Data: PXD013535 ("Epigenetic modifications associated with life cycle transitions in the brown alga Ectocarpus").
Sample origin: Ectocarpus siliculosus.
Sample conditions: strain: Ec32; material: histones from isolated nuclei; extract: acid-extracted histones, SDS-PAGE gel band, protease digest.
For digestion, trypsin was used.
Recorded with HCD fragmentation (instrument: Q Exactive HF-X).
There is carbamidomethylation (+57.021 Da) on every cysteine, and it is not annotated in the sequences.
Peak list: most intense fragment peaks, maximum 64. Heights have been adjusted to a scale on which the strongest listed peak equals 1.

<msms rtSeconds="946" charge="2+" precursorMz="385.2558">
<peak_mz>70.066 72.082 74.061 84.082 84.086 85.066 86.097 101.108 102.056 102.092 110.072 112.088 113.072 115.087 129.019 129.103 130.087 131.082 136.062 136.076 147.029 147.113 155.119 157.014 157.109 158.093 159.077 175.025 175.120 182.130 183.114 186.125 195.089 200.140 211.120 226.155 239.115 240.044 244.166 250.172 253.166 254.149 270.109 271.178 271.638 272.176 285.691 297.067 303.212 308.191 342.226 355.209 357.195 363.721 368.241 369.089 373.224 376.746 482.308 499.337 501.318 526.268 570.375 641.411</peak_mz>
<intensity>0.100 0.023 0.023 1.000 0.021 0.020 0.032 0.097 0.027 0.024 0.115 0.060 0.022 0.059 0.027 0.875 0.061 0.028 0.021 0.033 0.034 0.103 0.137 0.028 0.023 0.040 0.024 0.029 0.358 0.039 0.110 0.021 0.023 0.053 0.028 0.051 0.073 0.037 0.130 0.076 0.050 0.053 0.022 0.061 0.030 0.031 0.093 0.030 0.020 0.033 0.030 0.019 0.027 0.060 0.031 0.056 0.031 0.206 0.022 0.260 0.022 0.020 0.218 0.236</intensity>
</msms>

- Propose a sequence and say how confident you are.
  KAAPVKR, confident

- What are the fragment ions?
  70.066 is imm(P) | 72.082 is imm(V) | 84.082 is imm(K-NH3) | 101.108 is a1 | 112.088 is imm(R-NH3) | 157.109 is y1-H2O | 158.093 is y1-NH3 | 175.120 is y1 | 182.130 is b2-H2O | 183.114 is b2-NH3 | 200.140 is b2 | 250.172 is y4++ | 253.166 is b3-H2O | 254.149 is b3-NH3 | 271.178 is b3 | 285.691 is y5++ | 303.212 is y2 | 376.746 is p-NH3++ | 482.308 is y4-NH3 | 499.337 is y4 | 570.375 is y5 | 641.411 is y6